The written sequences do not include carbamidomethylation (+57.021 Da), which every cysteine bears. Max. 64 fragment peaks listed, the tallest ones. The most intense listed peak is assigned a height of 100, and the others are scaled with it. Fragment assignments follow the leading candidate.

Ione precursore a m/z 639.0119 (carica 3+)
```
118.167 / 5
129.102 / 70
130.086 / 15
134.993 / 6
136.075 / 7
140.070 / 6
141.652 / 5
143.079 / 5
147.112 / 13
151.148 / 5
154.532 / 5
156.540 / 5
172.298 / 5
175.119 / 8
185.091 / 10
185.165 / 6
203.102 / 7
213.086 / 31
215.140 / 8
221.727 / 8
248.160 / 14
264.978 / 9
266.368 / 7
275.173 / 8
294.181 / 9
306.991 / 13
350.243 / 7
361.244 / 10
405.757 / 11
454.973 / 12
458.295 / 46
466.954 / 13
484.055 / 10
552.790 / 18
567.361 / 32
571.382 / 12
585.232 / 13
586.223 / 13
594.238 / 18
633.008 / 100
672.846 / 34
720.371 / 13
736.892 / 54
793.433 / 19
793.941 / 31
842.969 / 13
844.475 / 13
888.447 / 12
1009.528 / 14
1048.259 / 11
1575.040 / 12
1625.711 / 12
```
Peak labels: 129.102: y1-H2O, 130.086: y1-NH3, 147.112: y1, 203.102: a2, 213.086: b2-H2O, 215.140: LT internal, 248.160: y2, 350.243: y6^2, 361.244: y3, 405.757: y7-H2O^2, 458.295: y4, 571.382: y5, 633.008: prec-H2O^3, 672.846: y11^2, 720.371: b12-H2O^2, 736.892: y12^2, 793.433: y13^2, 793.941: y13^2 M+1, 842.969: y14^2
Match: ETVIKEEEEEKLPLTK
Confidence: high, 99%
Other candidates: none
Molecular formula: C84H143N19O31; Share of listed intensity explained: 60%; Backbone bonds with an ion: 10 of 15; Observed mass: 1914.014 Da

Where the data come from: The sample was taken from Homo sapiens. The experiment used HCD for fragmentation.